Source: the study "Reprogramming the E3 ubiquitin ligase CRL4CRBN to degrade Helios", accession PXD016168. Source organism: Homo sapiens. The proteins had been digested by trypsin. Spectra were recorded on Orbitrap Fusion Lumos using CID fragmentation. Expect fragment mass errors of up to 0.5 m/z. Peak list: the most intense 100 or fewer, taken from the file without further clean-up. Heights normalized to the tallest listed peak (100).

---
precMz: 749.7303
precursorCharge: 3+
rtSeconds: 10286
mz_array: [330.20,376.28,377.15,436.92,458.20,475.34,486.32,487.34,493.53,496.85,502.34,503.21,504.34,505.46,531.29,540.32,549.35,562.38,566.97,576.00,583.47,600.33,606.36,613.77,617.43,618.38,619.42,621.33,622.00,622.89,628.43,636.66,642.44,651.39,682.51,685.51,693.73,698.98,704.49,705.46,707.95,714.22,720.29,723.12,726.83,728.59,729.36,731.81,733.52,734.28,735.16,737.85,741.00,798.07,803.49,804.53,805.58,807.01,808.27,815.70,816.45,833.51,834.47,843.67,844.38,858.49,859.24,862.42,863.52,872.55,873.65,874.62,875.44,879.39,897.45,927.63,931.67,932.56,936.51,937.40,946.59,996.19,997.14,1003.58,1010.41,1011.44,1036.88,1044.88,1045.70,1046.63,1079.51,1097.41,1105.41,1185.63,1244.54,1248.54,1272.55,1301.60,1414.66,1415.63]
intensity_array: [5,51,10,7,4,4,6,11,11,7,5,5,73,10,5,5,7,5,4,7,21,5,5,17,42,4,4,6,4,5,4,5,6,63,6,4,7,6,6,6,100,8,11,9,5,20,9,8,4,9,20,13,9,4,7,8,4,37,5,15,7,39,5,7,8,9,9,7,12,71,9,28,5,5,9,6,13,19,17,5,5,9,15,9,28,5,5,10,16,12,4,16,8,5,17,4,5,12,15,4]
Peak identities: y1+ +K[+229.1629] (376.28), y2+ +Q (504.34), y3+ +L (617.43), y5+ +SE (833.51), y6+ +I (946.59), y7+ +G (1003.58), y7++ (502.34), y8++ +F (576.00), y9++ +S (619.42), b3+ +[+229.1629]-NDF (606.36), b6+ +M[+15.9949]GS (897.45), b7+ +L (1010.41), b8+ +S (1097.41), b8++ (549.35), b9+ +F (1244.54), b9++ (622.89), b10+ +G (1301.60), b10++ (651.39), b11+ +I (1414.66), b11++ (707.95), b14++ +SEL (872.55), b15++ +Q (936.51), y2-H2O+ (486.32), y2-NH3+ (487.34), b6-H2O+ (879.39), b8-H2O+ (1079.51), b9-H2O++ (613.77), b13-H2O++ (807.01), b14-H2O++ (863.52), y1+ isotope (377.15), y2+ isotope (505.46), y3+ isotope (618.38), y5+ isotope (834.47), b7+ isotope (1011.44), b11+ isotope (1415.63)
Leading candidate: [+229.1629]-NDFM[+15.9949]GSLSFGISELQK[+229.1629]
Conf.: 0.99
Other candidates: none close
Elemental formula: C94[13C]8H161N21[15N]2O31S | Precursor error: +1.4 ppm | Bond coverage: 10 of 15 | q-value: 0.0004 | Residues whose order the peaks leave open: N1-F3, M4-S6, S12-E13